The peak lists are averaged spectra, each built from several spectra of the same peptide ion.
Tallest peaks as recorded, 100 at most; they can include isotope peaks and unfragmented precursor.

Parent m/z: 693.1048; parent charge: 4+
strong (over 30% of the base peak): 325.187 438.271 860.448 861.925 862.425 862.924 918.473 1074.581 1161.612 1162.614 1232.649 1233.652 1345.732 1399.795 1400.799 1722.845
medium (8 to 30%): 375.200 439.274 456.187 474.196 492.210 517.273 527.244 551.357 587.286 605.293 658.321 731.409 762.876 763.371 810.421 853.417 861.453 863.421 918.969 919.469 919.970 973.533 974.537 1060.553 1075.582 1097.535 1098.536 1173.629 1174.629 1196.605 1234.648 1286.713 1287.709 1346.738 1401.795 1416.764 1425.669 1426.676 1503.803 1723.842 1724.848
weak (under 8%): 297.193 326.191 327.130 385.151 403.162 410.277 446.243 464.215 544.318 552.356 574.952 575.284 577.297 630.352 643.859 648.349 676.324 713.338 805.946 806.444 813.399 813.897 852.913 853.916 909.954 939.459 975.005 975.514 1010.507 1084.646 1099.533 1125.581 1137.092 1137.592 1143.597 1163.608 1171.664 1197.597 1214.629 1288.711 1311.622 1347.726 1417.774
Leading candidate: M(+15.99)TVQELSKEGFSALASTIETLAAAER - 0.99
PTMs: oxidation on M1
Chemical formula: C118H197N31O43S
Matched intensity: 31%
Backbone bonds with an ion: 12 of 25
Protein: Histidinol dehydrogenase (hisD, P06988)
Position in protein: 390-415
Stretches of unproven order: M1-F11, A24-R26
Peak annotations: 1161.612 is y11, 1232.649 is y12, 1233.652 is y12 isotope, 1162.614 is y11 isotope, 1345.732 is y13, 1074.581 is y10, 860.448 is y8, 973.533 is y9, 1346.738 is y13 isotope, 974.537 is y9 isotope, 517.273 is y5, 731.409 is y7, 1075.582 is y10 isotope, 861.453 is y8 isotope, 1416.764 is y14, 1234.648 is y12 2nd isotope, 375.200 is y3, 1503.803 is y15, 1163.608 is y11 2nd isotope, 1417.774 is y14 isotope, 630.352 is y6, 1143.597 is y11-H2O, 1214.629 is y12-H2O, 1347.726 is y13 2nd isotope

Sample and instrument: Organism: Escherichia coli. Peptide fragmentation: HCD.